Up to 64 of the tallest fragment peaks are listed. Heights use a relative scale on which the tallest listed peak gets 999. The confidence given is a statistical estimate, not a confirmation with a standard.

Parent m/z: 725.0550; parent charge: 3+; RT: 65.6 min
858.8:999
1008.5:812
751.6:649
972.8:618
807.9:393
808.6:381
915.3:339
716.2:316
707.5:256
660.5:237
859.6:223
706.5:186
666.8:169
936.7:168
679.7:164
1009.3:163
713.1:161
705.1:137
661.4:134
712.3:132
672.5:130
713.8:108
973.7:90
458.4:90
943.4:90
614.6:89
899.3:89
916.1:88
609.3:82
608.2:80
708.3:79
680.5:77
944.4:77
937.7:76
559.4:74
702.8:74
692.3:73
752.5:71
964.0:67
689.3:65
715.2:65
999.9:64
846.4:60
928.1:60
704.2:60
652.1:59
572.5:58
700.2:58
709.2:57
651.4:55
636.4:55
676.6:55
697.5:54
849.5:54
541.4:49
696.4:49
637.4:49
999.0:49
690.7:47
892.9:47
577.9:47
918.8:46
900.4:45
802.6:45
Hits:
#1 SAADLTLAESALLAGSTKNPSR, 0.99
Modifications: none; Elemental formula: C91H157N27O34; Matched intensity: 48%; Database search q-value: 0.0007; Residues the ladder does not order: S1-A2, A11-A14, G15-R22
Matched peaks: b5 458.4 | b6 559.4 | y12++ 608.2 | y13++ 651.4 | b7 or y20+++ 672.5 | y14++ 716.2 | y15++ 751.6 | y16++ 807.9 | y8 846.4 | y17++ 858.8 | y18++ 915.3 | y19++ 972.8 | y20++ 1008.5

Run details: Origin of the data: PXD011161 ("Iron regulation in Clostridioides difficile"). In terms of species, the sample is from Clostridioides difficile 050-P50-2011. Sample conditions: material: cells (cytoplasmic proteome); genotype: wild type; treatment: low iron; dose: 0.2 µM iron; time: exponential growth phase; medium: Clostridium difficile minimal medium (CDMM). Digest: trypsin. Which instrument and fragmentation? LTQ Orbitrap Elite and CID. Expect fragment mass errors of up to 0.5 m/z.